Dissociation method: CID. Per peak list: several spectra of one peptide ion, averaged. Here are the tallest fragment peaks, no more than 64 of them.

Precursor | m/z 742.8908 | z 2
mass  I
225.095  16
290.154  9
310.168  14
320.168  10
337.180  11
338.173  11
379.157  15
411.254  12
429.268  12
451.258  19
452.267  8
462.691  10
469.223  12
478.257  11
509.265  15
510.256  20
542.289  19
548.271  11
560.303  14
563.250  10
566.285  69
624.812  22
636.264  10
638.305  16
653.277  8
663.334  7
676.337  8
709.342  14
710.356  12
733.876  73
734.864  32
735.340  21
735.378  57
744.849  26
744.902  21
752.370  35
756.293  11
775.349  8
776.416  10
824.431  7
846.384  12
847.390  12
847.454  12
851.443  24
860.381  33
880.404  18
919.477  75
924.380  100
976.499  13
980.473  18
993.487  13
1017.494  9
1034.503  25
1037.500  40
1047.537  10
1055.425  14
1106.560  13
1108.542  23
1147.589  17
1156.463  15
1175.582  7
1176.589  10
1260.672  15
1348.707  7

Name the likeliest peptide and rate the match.
HSLLDPLAEAQYK (0.99)

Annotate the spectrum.
919.477 y8 | 733.876 parent-H2O++ | 566.285 b5 | 1034.503 y9 | 451.258 b4 | 1147.589 y10 | 225.095 b2 | 638.305 y5 | 1260.672 y11 | 509.265 y4 | 709.342 y6 | 310.168 y2 | 976.499 b9 | 847.454 b8 | 710.356 y6 13C | 338.173 b3 | 548.271 b5-H2O | 1047.537 b10 | 776.416 b7 | 320.168 b3-H2O | 1017.494 y9-NH3 | 452.267 b4 13C | 663.334 b6 | 1175.582 b11

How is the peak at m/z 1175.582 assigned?
The signal at m/z 1175.582 is annotated b11: the first 11 residues (HSLLDPLAEAQ), charge 1+.

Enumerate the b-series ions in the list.
b2, b3, b4, b5, b6, b7, b8, b9, b10 and b11.